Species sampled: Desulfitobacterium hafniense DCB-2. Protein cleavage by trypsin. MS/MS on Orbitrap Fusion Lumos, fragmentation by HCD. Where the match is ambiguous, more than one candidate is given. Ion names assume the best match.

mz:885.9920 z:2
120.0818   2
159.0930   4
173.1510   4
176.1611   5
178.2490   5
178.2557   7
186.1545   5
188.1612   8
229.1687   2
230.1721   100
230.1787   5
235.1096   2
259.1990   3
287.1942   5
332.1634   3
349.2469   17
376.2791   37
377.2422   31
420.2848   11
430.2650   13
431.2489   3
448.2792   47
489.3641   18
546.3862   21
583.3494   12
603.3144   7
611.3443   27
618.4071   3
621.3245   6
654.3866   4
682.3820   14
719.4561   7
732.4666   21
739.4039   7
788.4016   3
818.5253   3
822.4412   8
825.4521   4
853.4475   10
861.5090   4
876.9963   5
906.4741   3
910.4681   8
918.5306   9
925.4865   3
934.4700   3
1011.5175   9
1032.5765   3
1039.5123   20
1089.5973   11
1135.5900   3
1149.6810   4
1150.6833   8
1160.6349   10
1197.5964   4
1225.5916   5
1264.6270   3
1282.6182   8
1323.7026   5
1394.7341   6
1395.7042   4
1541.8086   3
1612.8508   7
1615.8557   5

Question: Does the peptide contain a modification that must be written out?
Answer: Yes, modified as follows: a TMT 6/10/11-plex tag on the N-terminus and a TMT 6/10/11-plex tag on K12.

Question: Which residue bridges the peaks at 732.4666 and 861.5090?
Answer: The difference is 129.0424, which corresponds to glutamate (E), residue mass 129.0426.

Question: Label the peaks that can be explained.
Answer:
376.28: y1 +K[TMT6plex]
489.36: y2 +L
546.39: y3 +G
732.47: y4 +W
861.51: y5 +E
918.53: y6 +G
1032.58: y7 +N
1089.60: y8 +G
1160.63: y9 +A
1323.70: y10 +Y
1394.73: y11 +A
377.24: b1 +[TMT6plex]-F
448.28: b2 +A
611.34: b3 +Y
682.38: b4 +A
739.40: b5 +G
853.45: b6 +N
910.47: b7 +G
1039.51: b8 +E
1225.59: b9 +W
1282.62: b10 +G
1395.70: b11 +L
430.27: b2-18
349.25: a1
420.28: a2
583.35: a3
654.39: a4
825.45: a6
1011.52: a8
1197.60: a9
235.11: int AY
120.08: F immonium
159.09: W immonium
230.17: whole tag

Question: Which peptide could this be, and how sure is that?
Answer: [TMT6plex]-FAYAGNGEWGLK[TMT6plex]
Chance of being right: 0.99

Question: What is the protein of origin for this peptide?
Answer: RNAP delta factor (Dhaf_4845, B8FZ88), residues 69 to 80.

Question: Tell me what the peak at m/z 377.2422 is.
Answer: mz=377.2422; ion=b1; description=the first residue (F), charge 1+

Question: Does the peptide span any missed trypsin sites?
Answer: No missed cleavages.

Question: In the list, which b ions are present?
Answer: b1, b2, b3, b4, b5, b6, b7, b8, b9, b10 and b11.